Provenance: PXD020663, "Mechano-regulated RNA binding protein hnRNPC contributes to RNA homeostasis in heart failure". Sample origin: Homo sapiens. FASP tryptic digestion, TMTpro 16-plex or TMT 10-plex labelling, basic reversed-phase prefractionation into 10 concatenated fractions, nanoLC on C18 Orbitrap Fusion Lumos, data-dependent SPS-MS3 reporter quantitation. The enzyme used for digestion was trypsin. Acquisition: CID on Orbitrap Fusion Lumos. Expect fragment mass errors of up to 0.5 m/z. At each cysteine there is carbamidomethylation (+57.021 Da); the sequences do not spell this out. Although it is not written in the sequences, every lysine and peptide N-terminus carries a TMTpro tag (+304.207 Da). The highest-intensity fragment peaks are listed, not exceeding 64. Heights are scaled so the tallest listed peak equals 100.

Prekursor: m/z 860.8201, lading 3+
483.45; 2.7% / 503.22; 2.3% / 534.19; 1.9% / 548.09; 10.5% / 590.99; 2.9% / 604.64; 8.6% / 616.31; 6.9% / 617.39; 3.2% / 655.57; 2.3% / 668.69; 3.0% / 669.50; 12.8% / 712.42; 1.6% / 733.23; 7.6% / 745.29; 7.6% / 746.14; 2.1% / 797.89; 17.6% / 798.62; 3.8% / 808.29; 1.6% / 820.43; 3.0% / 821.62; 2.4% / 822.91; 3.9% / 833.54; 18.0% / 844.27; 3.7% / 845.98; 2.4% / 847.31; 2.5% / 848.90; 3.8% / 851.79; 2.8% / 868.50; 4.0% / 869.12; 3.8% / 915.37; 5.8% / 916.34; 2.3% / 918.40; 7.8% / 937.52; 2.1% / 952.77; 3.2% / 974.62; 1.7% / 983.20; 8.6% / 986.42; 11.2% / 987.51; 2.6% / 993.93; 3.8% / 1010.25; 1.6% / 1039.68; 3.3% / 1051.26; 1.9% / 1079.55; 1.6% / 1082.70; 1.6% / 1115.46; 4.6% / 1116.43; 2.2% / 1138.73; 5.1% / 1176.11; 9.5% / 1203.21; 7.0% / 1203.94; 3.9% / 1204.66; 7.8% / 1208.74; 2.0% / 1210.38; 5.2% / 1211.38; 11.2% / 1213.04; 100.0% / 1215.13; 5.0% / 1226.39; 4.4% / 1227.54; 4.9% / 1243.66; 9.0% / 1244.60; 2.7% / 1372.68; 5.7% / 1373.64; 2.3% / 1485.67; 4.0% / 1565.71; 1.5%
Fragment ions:
503.22 y4
616.31 y5
745.29 y6
915.37 y8
986.42 y9
1115.46 y10
1243.66 y11
1372.68 y12
1485.67 y13
534.19 b2
548.09 b4++
1208.74 b5
604.64 b5++
669.50 b6++
797.89 b8++
833.54 b9++
918.40 b11++
983.20 b12++
1039.68 b13++
617.39 y5 iso1
746.14 y6 iso1
916.34 y8 iso1
987.51 y9 iso1
1116.43 y10 iso1
1244.60 y11 iso1
1373.64 y12 iso1
Peptide call: TQKEIEQEAAVELSQLR (prob. 99%)
Modified residues: only the fixed ones | Formula: C99[13C]14H192N26[15N]4O37 | Mass error: -1.2 ppm | Intensity explained: 41% | Cleavages seen: 10 of 16 | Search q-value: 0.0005 | Organism: Homo sapiens | Neutral mass: 2579.438 Da